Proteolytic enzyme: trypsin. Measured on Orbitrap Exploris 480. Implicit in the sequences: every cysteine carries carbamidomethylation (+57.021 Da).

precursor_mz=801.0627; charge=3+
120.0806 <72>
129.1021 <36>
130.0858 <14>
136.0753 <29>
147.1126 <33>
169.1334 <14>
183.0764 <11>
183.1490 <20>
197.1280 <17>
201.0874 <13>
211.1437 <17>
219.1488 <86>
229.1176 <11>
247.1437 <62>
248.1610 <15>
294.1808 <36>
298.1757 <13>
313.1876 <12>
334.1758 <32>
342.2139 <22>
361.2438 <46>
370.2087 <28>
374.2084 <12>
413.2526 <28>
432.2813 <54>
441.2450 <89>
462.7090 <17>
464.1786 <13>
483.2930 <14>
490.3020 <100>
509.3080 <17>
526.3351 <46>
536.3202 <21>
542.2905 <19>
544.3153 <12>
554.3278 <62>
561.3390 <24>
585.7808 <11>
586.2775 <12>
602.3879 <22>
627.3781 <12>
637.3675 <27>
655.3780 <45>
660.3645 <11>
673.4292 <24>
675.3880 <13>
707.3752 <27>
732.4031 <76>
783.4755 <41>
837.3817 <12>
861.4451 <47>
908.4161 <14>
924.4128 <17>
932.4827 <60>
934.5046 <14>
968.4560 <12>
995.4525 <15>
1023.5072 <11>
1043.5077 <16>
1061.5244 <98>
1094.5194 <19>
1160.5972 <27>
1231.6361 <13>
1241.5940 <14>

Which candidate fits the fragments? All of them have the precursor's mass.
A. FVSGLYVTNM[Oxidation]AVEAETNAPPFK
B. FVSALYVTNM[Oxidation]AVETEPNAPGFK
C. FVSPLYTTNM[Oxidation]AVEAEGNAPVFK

C
Matched b and y ions by option: 4 for A, 4 for B and 18 for C.

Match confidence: very high, 99%
Explained peaks: {"147.1126": "y1", "294.1808": "y2", "197.1280": "y3^2", "490.3020": "y4", "561.3390": "y5", "675.3880": "y6", "732.4031": "y7", "861.4451": "y8", "932.4827": "y9", "1061.5244": "y10", "1160.5972": "y11", "1231.6361": "y12", "247.1437": "b2", "334.1758": "b3", "544.3153": "b5", "707.3752": "b6", "1023.5072": "b9", "1241.5940": "b11", "129.1021": "y1-18", "130.0858": "y1-17", "1043.5077": "y10-18", "219.1488": "a2", "183.0764": "int EA-18", "183.1490": "int PL-28", "201.0874": "int EA", "211.1437": "int PL", "229.1176": "int VE", "298.1757": "int SPL", "374.2084": "int PLY", "464.1786": "int TTNM[Oxidation]", "120.0806": "immonium F", "136.0753": "immonium Y"}